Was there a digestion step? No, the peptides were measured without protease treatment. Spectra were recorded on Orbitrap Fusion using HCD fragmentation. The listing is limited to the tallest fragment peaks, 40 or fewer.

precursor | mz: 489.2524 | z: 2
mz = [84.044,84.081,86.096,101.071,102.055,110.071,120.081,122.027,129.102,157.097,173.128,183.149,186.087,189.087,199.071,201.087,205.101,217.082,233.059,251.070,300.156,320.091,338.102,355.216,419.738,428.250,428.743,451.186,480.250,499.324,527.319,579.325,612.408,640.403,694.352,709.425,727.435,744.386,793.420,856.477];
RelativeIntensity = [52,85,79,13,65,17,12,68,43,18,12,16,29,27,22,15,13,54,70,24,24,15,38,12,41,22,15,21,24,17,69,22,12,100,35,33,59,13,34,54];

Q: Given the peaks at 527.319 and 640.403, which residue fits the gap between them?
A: The gap amounts to 113.084; the matching residue is leucine or isoleucine (L/I) at residue mass 113.084.

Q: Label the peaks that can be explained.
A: 84.044 imm(E-18), 84.081 imm(K-17), 86.096 imm(L/I), 102.055 imm(E), 122.027 y1, 189.087 SE-28 internal, 199.071 SE-18 internal, 201.087 AE internal, 217.082 SE internal, 233.059 y2-18, 251.070 y2, 300.156 VAE internal, 320.091 y3-18, 338.102 y3, 355.216 b7-18^2, 419.738 b8-18^2, 428.250 b4, 428.743 b8^2, 451.186 y4, 480.250 precursor-18^2, 499.324 a5, 527.319 b5, 612.408 a6, 640.403 b6, 709.425 b7-18, 727.435 b7, 856.477 b8

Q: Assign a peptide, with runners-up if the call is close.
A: KVAEVLSEC
How sure: confident, 99%

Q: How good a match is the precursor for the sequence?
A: The theoretical m/z is 489.2522, which gives an error of +0.3 ppm.

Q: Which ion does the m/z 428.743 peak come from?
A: The peak at m/z 428.743 is the ion b8^2, which here means the first 8 residues (KVAEVLSE), charge 2+.

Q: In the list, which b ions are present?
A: b4, b5, b6, b7 and b8.